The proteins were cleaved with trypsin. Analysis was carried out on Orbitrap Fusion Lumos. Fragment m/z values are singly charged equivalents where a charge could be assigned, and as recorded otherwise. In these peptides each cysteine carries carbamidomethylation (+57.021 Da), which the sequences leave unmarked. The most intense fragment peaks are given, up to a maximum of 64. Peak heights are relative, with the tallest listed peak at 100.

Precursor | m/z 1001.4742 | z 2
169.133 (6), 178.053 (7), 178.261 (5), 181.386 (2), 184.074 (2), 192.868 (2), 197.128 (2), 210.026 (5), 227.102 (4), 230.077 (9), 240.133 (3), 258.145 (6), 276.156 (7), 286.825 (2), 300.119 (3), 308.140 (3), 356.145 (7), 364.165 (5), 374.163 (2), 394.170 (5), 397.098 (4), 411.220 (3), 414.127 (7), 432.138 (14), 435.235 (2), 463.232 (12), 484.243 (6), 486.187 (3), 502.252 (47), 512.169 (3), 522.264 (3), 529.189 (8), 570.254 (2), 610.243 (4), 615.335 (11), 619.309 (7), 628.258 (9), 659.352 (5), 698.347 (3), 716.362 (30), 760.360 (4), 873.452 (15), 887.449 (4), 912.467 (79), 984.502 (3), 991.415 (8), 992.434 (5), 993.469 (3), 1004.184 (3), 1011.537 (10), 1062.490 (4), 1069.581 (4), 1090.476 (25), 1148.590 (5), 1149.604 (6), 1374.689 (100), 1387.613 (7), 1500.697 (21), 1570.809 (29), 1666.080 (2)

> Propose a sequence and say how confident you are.
NDSDPVPEHVPAELPEEK
Conf.: 0.99

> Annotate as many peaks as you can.
PV-28 internal = 169.133, PV internal = 197.128, PE internal = 227.102, b2 = 230.077, y2-18 = 258.145, y2 = 276.156, SDP internal = 300.119, PEE internal = 356.145, PEH internal = 364.165, b4-18 = 414.127, b4 = 432.138, VPEH internal = 463.232, y4-18 = 484.243, y4 = 502.252, b5 = 529.189, b6-18 = 610.243, y5 = 615.335, b6 = 628.258, PVPEHV internal = 659.352, y8 = 912.467, b9 = 991.415, y9 = 1011.537, a10 = 1062.490, b10 = 1090.476, y10 = 1148.590, y12 = 1374.689, b13 = 1387.613, b14 = 1500.697, y14 = 1570.809

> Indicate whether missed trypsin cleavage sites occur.
None were missed.

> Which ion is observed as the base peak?
The peak at m/z 1374.689 is y12: the last 12 residues (PEHVPAELPEEK), charge 1+.

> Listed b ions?
b2, b4, b5, b6, b9, b10, b13 and b14.

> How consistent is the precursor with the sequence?
Since the calculated m/z is 1001.4736, the error works out to +0.6 ppm.